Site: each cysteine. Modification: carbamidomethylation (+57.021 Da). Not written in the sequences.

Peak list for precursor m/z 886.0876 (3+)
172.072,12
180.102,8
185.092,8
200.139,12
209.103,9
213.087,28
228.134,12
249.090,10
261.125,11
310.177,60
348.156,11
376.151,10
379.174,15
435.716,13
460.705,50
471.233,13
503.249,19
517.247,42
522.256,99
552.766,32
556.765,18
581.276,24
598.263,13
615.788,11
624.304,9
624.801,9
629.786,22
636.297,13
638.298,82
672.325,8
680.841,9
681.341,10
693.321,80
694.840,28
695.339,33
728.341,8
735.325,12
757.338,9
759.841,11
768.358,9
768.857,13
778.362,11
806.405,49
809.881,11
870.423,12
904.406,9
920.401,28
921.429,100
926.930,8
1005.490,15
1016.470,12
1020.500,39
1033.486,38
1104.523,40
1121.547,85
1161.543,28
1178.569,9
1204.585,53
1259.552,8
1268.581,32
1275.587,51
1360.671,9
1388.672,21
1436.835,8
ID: YPEHAHANLAGNIM[Oxidation]TVDIGNPDYK
Probability correct: 0.99
Modified residues: oxidation on M14
Elemental formula: C116H174N32O38S
Calculated mass: 2655.2388 Da
Error: +0.8 ppm
Protein match: YD repeat protein (Fjoh_0606, A5FMC0)
Location: 3525-3548
Species: Flavobacterium johnsoniae
Peaks accounted for:
internal GN	172.07
internal PD-CO	185.09
internal NL-CO	200.14
internal HA	209.10
internal PD	213.09
internal NL	228.13
internal M[Oxidation]T	249.09
b2	261.13
y2	310.18
internal PDY	376.15
b8++	460.71
b9++	517.25
y4	522.26
b10++	552.77
b11++	581.28
b5	598.26
b12-NH3++	629.79
y5	636.30
b12++	638.30
y6	693.32
b13++	694.84
b13++ isotope	695.34
b6	735.33
b14-NH3++	759.84
b14++	768.36
b14++ isotope	768.86
y7	806.41
b15-H2O++	809.88
y8-NH3	904.41
b8	920.40
y8	921.43
a9	1005.49
y9	1020.50
b9	1033.49
b10	1104.52
y10	1121.55
b11	1161.54
y11-CH4SO	1204.59
y11	1268.58
b12	1275.59
a13	1360.67
b13	1388.67

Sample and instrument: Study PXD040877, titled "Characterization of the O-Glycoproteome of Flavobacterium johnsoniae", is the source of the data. Sample organism: Flavobacterium johnsoniae UW101. Sample details: strain: UW101; extract: SDS-PAGE gel bands, trypsin digest. Enzymatic digestion was performed using trypsin. The data come from Orbitrap Fusion Lumos.